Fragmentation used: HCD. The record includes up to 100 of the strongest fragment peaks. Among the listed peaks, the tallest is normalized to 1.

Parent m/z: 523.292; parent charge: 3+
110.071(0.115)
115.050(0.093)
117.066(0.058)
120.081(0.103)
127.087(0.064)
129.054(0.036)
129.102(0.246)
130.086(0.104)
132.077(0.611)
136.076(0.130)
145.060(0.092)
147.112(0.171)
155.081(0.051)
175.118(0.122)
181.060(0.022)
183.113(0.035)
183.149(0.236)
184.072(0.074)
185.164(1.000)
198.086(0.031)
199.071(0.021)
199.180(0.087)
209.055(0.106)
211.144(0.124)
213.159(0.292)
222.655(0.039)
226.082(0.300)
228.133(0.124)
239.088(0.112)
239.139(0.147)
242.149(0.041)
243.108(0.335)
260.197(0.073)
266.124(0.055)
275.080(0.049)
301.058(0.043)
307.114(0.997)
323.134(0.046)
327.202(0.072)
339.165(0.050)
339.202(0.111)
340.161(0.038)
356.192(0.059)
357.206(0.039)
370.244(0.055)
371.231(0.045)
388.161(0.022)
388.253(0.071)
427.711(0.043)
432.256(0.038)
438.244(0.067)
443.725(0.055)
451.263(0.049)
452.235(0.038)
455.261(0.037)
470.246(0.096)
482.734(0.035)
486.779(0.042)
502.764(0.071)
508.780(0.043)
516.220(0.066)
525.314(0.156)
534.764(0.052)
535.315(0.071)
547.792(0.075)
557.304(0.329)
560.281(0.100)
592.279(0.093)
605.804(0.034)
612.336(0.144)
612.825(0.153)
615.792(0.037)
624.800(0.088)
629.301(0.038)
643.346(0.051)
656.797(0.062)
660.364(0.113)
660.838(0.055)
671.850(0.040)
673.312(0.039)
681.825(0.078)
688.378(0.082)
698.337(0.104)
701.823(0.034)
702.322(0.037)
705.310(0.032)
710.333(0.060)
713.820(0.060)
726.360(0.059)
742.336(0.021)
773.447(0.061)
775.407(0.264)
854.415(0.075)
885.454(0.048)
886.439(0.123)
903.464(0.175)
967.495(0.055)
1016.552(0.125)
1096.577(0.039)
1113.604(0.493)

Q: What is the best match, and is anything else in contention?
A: VLNQPLQSYHQLK
Match probability: 0.99

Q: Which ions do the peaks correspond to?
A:
imm. H: 110.071
y1-H2O: 129.102
y1-NH3: 130.086
imm. Y: 136.076
y1: 147.112
a2: 185.164
b2: 213.159
y2: 260.197
b3: 327.202
QPL internal: 339.202
NQP internal: 340.161
LNQ internal: 356.192
y3-H2O: 370.244
y3-NH3: 371.231
SYH internal: 388.161
y3: 388.253
y7-NH3^2: 443.725
y7^2: 452.235
b4: 455.261
y8^2: 508.780
QSYH internal: 516.220
y4: 525.314
y9^2: 557.304
y10-H2O^2: 612.336
y10-NH3^2: 612.825
y5: 688.378
PLQSYH internal: 726.360
y6: 775.407
y7-H2O: 885.454
y7-NH3: 886.439
y7: 903.464
y8: 1016.552
y9-NH3: 1096.577
y9: 1113.604

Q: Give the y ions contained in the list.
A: y1, y2, y3, y4, y5, y6, y7, y8 and y9.

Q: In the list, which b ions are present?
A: b2, b3 and b4.

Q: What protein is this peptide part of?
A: Protein-glutamine gamma-glutamyltransferase 4 (TGM4, P49221), residues 47 to 59.

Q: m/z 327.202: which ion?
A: The m/z 327.202 peak is b3, meaning the first 3 residues (VLN), charge 1+.